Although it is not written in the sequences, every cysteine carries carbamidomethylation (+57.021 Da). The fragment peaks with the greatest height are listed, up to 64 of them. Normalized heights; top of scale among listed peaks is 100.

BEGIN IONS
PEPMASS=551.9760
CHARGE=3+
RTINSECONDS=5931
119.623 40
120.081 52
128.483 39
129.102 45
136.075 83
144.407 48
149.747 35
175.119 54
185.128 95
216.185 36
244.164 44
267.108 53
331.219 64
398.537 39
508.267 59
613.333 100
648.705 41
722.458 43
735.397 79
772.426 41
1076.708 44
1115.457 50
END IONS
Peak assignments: 175.119 y1, 331.219 y2, 508.267 y8²⁺, 613.333 y10²⁺, 735.397 y12²⁺, 185.128 b2
Candidate sequences: {"IALMPLLQAEQDRR": "90%"}
Mass error: +1.8 ppm; Share of listed intensity explained: 38%; Bonds covered: 5 of 13; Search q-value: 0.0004; From protein: NADH dehydrogenase [ubiquinone] 1 alpha subcomplex subunit 13 (NDUFA13, A0A0F6MWZ1); Species: Sparus aurata; Measured neutral mass: 1652.906 Da

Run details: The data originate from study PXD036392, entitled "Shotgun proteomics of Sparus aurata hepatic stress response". Source species: Sparus aurata. Recorded for this sample: material: liver; trial: overcrowding; time: 54 days. Digestion of the proteins employed trypsin. The mass spectrometer was Q Exactive.